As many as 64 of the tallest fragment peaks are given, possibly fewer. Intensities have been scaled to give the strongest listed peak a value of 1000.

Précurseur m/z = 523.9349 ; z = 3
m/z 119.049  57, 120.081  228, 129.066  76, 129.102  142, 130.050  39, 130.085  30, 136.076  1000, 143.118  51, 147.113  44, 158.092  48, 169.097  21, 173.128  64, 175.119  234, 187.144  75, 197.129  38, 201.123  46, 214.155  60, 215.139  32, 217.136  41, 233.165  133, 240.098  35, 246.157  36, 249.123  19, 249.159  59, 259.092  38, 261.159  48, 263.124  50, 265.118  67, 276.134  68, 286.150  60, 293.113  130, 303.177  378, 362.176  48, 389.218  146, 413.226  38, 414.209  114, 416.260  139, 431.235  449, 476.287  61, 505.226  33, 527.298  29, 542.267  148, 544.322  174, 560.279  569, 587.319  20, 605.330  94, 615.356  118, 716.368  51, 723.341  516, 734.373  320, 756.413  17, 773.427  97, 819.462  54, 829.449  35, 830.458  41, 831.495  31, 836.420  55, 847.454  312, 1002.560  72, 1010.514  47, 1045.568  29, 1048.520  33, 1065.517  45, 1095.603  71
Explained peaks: 175.119 y1+ +R; 246.157 y2+ +A; 303.177 y3+ +G; 431.235 y4+ +Q; 560.279 y5+ +E; 723.341 y6+ +Y; 362.176 y6++; 836.420 y7+ +L; 476.287 b4+; 605.330 b5+ +E; 734.373 b6+ +E; 847.454 b7+ +L; 1010.514 b8+ +Y; 158.092 y1-NH3+; 286.150 y3-NH3+; 413.226 y4-H2O+; 414.209 y4-NH3+; 542.267 y5-H2O+; 587.319 b5-H2O+; 716.368 b6-H2O+; 829.449 b7-H2O+; 819.462 a7+; 129.066 int(GA); 249.123 int(TF); 259.092 int(EE); 265.118 int(YE-CO); 293.113 int(YE); 505.226 int(FVEE); 120.081 immonium F; 136.076 immonium Y
Assignment: KTFVEELYEQGAR
Conf.: 99%
Chemical formula: C70H108N18O23 | Error: -0.4 ppm | Share of listed intensity explained: 71% | Bonds covered: 9 of 12 | Precursor neutral mass: 1568.783 Da

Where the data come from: In terms of species, the sample is from Nematostella vectensis. Protease for the digest: trypsin. The peptides were measured on Q Exactive. Charge deconvolution was applied to those fragments whose charge was readable.